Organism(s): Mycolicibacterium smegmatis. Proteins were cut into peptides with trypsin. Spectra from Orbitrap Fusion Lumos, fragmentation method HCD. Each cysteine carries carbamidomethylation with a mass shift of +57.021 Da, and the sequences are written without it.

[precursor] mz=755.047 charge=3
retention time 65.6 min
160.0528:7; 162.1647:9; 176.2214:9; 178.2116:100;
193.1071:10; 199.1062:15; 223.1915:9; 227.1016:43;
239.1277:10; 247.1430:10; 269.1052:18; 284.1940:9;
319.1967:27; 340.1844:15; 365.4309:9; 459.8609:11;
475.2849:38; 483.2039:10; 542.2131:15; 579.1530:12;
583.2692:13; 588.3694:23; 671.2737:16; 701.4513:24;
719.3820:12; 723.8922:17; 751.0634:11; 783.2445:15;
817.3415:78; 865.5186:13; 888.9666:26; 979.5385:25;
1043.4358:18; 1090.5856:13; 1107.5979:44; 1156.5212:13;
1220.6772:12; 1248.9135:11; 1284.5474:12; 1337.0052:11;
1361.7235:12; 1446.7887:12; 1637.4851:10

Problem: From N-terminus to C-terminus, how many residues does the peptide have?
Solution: A total of 19 residues.

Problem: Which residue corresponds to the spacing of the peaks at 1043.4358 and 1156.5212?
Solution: The spacing comes out at 113.0854. That corresponds to leucine or isoleucine (L/I), residue mass 113.0841.

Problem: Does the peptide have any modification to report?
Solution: No modification to report.

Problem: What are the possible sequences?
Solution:
1) HMWSFQPEIQDYLLGVTAK (0.99)

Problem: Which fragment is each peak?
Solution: y3 +TAK = 319.1967; y5 +GV = 475.2849; y6 +L = 588.3694; y7 +L = 701.4513; y9 +DY = 979.5385; y10 +Q = 1107.5979; y11 +I = 1220.6772; y13 +PE = 1446.7887; y13(2+) = 723.8922; b2 +HM = 269.1052; b4 +WS = 542.2131; b6 +FQ = 817.3415; b8 +PE = 1043.4358; b9 +I = 1156.5212; b5-18 = 671.2737; int. PE-28 = 199.1062; int. PE = 227.1016; int. LLG = 284.1940; int. PEI = 340.1844; int. PEIQD = 583.2692